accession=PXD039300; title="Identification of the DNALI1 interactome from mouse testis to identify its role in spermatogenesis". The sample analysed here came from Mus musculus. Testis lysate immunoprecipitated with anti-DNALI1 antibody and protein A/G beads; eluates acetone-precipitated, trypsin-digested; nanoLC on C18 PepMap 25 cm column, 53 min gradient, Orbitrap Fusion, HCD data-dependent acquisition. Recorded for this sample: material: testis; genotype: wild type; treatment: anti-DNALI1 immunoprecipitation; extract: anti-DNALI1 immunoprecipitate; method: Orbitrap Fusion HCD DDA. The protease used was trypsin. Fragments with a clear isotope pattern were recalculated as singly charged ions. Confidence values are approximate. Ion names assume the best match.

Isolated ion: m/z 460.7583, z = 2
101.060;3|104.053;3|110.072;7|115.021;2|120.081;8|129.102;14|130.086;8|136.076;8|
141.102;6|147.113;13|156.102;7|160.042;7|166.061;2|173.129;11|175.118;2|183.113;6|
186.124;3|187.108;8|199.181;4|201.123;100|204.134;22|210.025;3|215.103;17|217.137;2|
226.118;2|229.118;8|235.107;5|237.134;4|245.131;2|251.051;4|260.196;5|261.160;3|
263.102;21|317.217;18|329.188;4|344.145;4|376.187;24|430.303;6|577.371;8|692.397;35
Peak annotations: imm F 120.081; y1-H2O 129.102; y1-NH3 130.086; y1 147.113; y2-H2O 186.124; y2-NH3 187.108; a2 201.123; y2 204.134; b2 229.118; internal DF-CO 235.107; internal FL 261.160; internal DF 263.102; y3 317.217; b3 344.145; internal IDF 376.187; y4 430.303; y5 577.371; y6 692.397
Call: DIDFLIGK
Probability: 99%
Error: +0.6 ppm; Cleavages seen: 6 of 7; From protein: E3 ubiquitin-protein ligase Trim36 (Trim36, Q80WG7); Location: 263-270; Order not shown by the fragments: D1-I2